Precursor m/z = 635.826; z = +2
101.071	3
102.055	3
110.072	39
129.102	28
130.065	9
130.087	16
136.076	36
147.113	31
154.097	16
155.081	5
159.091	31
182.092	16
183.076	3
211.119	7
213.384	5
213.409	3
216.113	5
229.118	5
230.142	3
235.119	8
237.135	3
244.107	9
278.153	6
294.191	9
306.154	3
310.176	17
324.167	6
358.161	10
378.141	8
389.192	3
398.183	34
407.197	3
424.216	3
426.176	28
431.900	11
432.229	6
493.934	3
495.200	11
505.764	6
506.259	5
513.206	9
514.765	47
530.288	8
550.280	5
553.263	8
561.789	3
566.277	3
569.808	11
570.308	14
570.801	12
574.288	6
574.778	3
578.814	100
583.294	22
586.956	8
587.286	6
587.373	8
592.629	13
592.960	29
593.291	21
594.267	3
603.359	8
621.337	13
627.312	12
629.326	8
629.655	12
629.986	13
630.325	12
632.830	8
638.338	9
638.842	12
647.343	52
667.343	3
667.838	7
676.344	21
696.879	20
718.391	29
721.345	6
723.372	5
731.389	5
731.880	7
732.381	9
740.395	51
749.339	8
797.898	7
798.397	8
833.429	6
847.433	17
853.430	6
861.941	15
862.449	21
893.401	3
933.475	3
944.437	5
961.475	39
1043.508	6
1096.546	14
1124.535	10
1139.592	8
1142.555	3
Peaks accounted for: 147.113 [y1 +K], 310.176 [y2 +Y], 424.216 [y3 +N], 553.263 [y4 +E], 944.437 [y7 +YLD], 1043.508 [y8 +V], 603.359 [b5], 718.391 [b6 +D], 847.433 [b7 +E], 961.475 [b8 +N], 1124.535 [b9 +Y], 129.102 [y1-H2O], 130.087 [y1-NH3], 407.197 [y3-NH3], 211.119 [b2-NH3], 933.475 [a8], 1096.546 [a9], 627.312 [precursor-NH3++], 102.055 [Imm-E], 136.076 [Imm-Y]
Assignment: ARVYLDENYK [0.99]
Modifications: none | Molecular formula: C57H87N15O18 | Share of listed intensity explained: 23% | Protein match: Inositol polyphosphate-5-phosphatase A (Inpp5a, Q7TNC9) | Location: 87-96 | Taxon: Mus musculus | Observed mass: 1269.637 Da | Stretches of unproven order: A1-R2, Y4-L5

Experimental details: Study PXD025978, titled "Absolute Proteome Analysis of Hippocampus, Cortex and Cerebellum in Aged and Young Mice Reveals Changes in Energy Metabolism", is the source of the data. Organism of origin: Mus musculus. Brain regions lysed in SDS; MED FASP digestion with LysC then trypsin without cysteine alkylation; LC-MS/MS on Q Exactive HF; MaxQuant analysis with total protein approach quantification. Experimental condition: strain: C57BL/10J; extract: SDS lysate, MED FASP LysC and trypsin digest. The peptides come from proteins digested with trypsin. For these measurements the instrument was Q Exactive HF and fragmentation was done by HCD.